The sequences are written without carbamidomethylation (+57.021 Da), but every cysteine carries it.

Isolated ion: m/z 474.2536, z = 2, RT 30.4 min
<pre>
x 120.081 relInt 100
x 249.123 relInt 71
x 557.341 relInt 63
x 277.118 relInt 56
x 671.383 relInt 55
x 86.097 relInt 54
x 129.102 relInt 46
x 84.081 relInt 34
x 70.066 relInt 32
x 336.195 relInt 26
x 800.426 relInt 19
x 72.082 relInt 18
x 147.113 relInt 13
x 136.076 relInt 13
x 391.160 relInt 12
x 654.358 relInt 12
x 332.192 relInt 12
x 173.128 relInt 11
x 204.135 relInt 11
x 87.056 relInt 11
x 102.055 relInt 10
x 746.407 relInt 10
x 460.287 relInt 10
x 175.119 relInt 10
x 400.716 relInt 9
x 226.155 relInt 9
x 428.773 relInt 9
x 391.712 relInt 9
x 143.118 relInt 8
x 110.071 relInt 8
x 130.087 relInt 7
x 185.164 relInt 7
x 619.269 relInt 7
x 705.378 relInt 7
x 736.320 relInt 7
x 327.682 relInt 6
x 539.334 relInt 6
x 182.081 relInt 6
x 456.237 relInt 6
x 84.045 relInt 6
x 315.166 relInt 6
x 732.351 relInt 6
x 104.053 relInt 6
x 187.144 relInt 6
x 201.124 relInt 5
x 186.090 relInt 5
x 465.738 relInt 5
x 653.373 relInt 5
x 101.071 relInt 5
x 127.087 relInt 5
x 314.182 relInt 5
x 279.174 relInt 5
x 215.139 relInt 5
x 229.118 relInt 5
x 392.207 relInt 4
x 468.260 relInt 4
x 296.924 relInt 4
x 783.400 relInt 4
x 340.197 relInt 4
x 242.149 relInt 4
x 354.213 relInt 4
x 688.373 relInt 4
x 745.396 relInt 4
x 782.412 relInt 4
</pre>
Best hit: FENPKQGK
Confidence in the match: very high, 99%
Modifications: none | Chemical formula: C42H66N12O13 | Theoretical neutral mass: 946.4872 Da | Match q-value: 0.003 | Taxon: Homo sapiens | Neutral mass: 946.493 Da | Specificity: one end was not made by the enzyme
Marked peaks:
147.113  y1+
204.135  y2+
332.192  y3+
460.287  y4+
557.341  y5+
279.174  y5++
671.383  y6+
336.195  y6++
800.426  y7+
400.716  y7++
277.118  b2+
391.160  b3+
129.102  y1-H2O+
130.087  y1-NH3+
314.182  y3-H2O+
315.166  y3-NH3+
654.358  y6-NH3+
327.682  y6-NH3++
782.412  y7-H2O+
783.400  y7-NH3+
391.712  y7-H2O++
392.207  y7-NH3++
249.123  a2+
465.738  precursor-NH3++
226.155  internal PK
340.197  internal NPK
354.213  internal PKQ
468.260  internal NPKQ
70.066  immonium P
84.045  immonium E-H2O
84.081  immonium K-NH3
87.056  immonium N
101.071  immonium Q
102.055  immonium E
120.081  immonium F

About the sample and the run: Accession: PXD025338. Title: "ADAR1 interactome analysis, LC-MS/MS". The biological material was derived from Homo sapiens. Transduced HEK-293T cells lysed in 1% NP-40; anti-FLAG or anti-MYC immunoprecipitation, urea wash and 8 M urea elution; LC-MS/MS on Q Exactive, searched as human isoforms database. Protein cleavage by trypsin. Fragmentation: HCD; instrument: Q Exactive.